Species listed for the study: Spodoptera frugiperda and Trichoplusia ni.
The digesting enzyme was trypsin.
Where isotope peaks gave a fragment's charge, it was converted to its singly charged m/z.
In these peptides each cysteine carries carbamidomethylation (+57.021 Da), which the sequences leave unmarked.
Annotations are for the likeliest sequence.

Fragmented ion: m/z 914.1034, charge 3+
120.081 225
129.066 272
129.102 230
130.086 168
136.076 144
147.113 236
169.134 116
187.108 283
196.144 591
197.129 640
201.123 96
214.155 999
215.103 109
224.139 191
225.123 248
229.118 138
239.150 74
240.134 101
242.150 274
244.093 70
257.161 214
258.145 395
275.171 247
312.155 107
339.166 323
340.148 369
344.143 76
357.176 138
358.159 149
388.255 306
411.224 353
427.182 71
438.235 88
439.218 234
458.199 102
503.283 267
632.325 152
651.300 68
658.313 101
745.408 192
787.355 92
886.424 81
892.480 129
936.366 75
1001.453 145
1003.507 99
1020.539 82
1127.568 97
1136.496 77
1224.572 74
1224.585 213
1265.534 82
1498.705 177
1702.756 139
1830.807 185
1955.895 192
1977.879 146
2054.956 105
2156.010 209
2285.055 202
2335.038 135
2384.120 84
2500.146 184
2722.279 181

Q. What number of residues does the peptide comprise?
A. 23 residues.

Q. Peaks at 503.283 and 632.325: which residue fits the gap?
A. The gap amounts to 129.042; the matching residue is glutamate (E) at residue mass 129.043.

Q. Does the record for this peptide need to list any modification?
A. Yes. The peptide carries the following: deamidation on N11.

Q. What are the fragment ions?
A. {"imm(F)": 120.081, "y1-H2O": 129.102, "y1-NH3": 130.086, "imm(Y)": 136.076, "y1": 147.113, "internal-DV-CO": 187.108, "internal-TV": 201.123, "a2": 214.155, "internal-DV": 215.103, "b2-H2O": 224.139, "b2-NH3": 225.123, "internal-ID": 229.118, "b2": 242.150, "internal-DQ": 244.093, "y2-H2O": 257.161, "y2-NH3": 258.145, "y2": 275.171, "b3-H2O": 339.166, "b3-NH3": 340.148, "internal-DVE": 344.143, "b3": 357.176, "internal-LED": 358.159, "y3": 388.255, "b4-H2O": 438.235, "b4-NH3": 439.218, "internal-GERN[+0.9840]": 458.199, "y4": 503.283, "y5": 632.325, "y6": 745.408, "y7": 892.480, "y8-NH3": 1003.507, "y8": 1020.539, "b10": 1127.568, "b21-H2O(2+)": 1224.572, "b11-H2O": 1224.585, "y12": 1498.705, "b15-H2O": 1702.756, "b16-H2O": 1830.807, "y16": 1955.895, "b17-H2O": 1977.879, "y17": 2054.956, "y18": 2156.010, "y19": 2285.055, "b20-H2O": 2335.038, "y20": 2384.120}

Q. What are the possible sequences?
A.
- QIDVETVGERN[+0.9840]AEYDQFLEDLQK	95%

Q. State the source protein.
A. SFRICE_013406 (SFRICE_013406, A0A2H1WEN9, Spodoptera frugiperda), residues 39 to 61; it is shared, with other genes numbering 1.

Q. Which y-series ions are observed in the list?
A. y1, y2, y3, y4, y5, y6, y7, y8, y12, y16, y17, y18, y19 and y20.

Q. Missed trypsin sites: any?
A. The peptide has 1, after R10.

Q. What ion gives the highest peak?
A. The ion a2 accounts for m/z 214.155: the first 2 residues (QI), charge 1+, minus CO.